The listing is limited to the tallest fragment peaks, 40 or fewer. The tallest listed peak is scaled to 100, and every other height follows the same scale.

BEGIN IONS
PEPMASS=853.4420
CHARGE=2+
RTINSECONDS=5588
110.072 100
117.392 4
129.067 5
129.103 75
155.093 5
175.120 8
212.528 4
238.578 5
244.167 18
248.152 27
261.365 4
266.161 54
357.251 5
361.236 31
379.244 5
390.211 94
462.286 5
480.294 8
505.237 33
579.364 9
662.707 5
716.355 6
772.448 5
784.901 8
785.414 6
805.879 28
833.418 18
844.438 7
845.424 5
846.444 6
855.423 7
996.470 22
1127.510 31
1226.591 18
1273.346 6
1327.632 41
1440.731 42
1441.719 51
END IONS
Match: HKLTVMYSQIN[+0.9840]GASR
P(correct): 99%
Calculated monoisotopic mass: 1704.8617 Da | Precursor error: +4.5 ppm | Bonds covered: 10 of 14 | Protein match: E3 ubiquitin/ISG15 ligase TRIM25 (TRIM25, Q14258) | Residues: 204-218 | Organism: Homo sapiens | Order taken from the database: S8-I10, G12-S14
Ions assigned: 175.120 [y(1)] | 390.211 [y(4)] | 505.237 [y(5)] | 833.418 [y(8)] | 996.470 [y(9)] | 1127.510 [y(10)] | 1226.591 [y(11)] | 1327.632 [y(12)] | 1440.731 [y(13)] | 784.901 [y(14)²⁺] | 266.161 [b(2)] | 379.244 [b(3)] | 480.294 [b(4)] | 579.364 [b(5)] | 248.152 [b(2)-H2O] | 361.236 [b(3)-H2O] | 462.286 [b(4)-H2O] | 844.438 [precursor-H2O²⁺] | 129.067 [internal GA] | 110.072 [imm(H)]

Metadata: The biological source of the sample is Homo sapiens. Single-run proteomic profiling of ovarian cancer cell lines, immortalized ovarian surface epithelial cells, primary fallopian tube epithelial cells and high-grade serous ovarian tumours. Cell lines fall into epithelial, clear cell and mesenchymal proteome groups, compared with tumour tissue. Conditions of this sample: material: cell line; strain: OVCA433. Digested with trypsin. The technique used to fragment the peptides was HCD.